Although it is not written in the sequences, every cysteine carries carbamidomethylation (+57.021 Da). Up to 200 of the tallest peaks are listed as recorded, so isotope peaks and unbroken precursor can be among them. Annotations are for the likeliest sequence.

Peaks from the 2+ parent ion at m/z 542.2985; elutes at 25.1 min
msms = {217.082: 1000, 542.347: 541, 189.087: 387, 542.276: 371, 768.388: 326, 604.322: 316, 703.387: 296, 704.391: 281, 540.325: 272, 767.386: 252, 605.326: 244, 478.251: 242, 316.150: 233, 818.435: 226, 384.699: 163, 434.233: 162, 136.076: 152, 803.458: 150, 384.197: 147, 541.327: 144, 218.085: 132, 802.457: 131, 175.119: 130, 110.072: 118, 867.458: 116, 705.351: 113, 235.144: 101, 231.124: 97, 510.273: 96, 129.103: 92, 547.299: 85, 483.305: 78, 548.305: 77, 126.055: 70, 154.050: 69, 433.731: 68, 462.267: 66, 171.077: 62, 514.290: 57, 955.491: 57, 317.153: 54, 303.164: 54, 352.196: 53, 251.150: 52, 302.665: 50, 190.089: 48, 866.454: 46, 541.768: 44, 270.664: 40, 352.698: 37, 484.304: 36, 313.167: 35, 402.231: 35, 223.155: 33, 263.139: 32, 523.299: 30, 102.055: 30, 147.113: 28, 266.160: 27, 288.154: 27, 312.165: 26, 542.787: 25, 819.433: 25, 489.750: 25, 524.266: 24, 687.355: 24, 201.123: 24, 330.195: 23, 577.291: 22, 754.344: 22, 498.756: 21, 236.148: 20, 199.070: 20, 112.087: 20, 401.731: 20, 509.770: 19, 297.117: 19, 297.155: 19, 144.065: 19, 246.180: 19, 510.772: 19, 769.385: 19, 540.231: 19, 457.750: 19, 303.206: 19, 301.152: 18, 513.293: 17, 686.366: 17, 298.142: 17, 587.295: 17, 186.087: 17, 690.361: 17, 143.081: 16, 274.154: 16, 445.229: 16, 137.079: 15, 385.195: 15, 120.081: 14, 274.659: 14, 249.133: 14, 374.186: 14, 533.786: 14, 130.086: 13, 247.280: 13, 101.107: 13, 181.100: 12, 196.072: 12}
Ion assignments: 604.322 b5-H2O, 605.326 b5-H2O 13C, 478.251 y8++, 818.435 y7, 175.119 y1, 110.072 imm(H), 705.351 y6, 462.267 y4, 955.491 y8, 302.665 b5-H2O++, 266.160 b2, 819.433 y7 13C, 577.291 y5, 112.087 imm(R-NH3), 249.133 b2-NH3, 533.786 parent-NH3++, 101.107 a1
Potential peptides:
* KHLQDLSSR - firm, 99%
Calculated monoisotopic mass: 1082.5833 Da; Intensity explained: 18%; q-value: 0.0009; Taxon: Mus musculus; Observed mass: 1082.582 Da; Order taken from the database: L6-S8
Probable co-eluting peptide: SEVYGPM(+15.99)KR (2+), giving 217.082 b2, 316.150 b3, 547.299 y4, 767.386 y6, 866.454 y7

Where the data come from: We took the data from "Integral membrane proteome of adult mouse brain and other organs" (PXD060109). The biological material was derived from Mus musculus. Conditions of this sample: genotype: wild type; material: kidney; extract: integral membrane fraction (carbonate-extracted); time: adult. Protease used: trypsin.